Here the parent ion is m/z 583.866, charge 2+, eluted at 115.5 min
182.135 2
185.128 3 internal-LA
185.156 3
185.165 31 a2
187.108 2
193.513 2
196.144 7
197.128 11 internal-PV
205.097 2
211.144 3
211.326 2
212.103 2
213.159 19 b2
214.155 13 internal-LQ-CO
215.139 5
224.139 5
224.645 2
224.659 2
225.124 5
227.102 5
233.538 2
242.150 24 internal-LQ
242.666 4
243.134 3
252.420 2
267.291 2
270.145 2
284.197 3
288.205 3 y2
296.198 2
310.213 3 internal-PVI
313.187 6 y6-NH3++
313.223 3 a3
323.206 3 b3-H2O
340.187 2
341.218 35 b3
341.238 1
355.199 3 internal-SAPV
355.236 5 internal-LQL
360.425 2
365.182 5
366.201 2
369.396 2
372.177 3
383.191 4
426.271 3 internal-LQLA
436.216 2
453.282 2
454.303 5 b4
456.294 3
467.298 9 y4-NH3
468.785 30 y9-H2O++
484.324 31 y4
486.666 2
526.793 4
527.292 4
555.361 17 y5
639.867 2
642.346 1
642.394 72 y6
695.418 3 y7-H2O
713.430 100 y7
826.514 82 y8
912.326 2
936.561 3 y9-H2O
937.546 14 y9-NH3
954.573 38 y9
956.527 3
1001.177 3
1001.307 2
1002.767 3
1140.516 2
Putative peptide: VLQLASAPVIR
Conf.: 99%
PTMs: none | Theoretical neutral mass: 1165.7183 Da | Matched intensity: 82% | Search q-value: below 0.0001 | Protein match: N-acetylmuramoyl-L-alanine amidase (amiB, Q8KGB4) | Residues: 84-94 | Protein's organism: Chlorobaculum tepidum | Precursor neutral mass: 1165.717 Da

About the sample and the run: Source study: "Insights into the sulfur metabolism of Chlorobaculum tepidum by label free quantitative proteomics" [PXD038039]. The specimen is from Chlorobaculum tepidum TLS. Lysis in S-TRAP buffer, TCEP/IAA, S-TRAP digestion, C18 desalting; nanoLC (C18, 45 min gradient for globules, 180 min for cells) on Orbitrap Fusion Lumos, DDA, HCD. Sample conditions: material: whole cell lysate; time: 40 hours post incubation. The protein sample was treated with trypsin for digestion. The peptide ions were fragmented by HCD.